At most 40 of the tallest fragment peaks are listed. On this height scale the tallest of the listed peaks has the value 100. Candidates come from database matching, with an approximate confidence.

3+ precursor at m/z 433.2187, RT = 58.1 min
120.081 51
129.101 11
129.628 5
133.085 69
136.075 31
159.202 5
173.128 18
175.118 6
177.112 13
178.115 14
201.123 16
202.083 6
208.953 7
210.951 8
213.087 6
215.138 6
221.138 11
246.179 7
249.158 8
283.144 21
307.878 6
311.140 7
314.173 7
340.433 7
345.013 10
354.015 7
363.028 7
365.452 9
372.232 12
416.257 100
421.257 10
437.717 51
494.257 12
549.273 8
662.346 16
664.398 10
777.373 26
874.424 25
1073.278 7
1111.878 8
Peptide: FYLPDETERK
Match confidence: fairly high
Calculated mass: 1296.6350 Da
Precursor error: -0.6 ppm
Explained intensity: 38%
Order not shown by the fragments: F1-Y2, E6-K10
Marked peaks: 120.081 (immonium F) | 129.101 (y1-H2O) | 136.075 (immonium Y) | 283.144 (a2) | 311.140 (b2) | 437.717 (y7²⁺) | 494.257 (y8²⁺) | 662.346 (y5) | 777.373 (y6) | 874.424 (y7)

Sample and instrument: Sample origin: Arabidopsis thaliana. Sample conditions: material: leaf; extract: anti-GFP immunoprecipitate, on-bead tryptic digest. Digestion of the proteins employed trypsin. The instrument used was LTQ Orbitrap.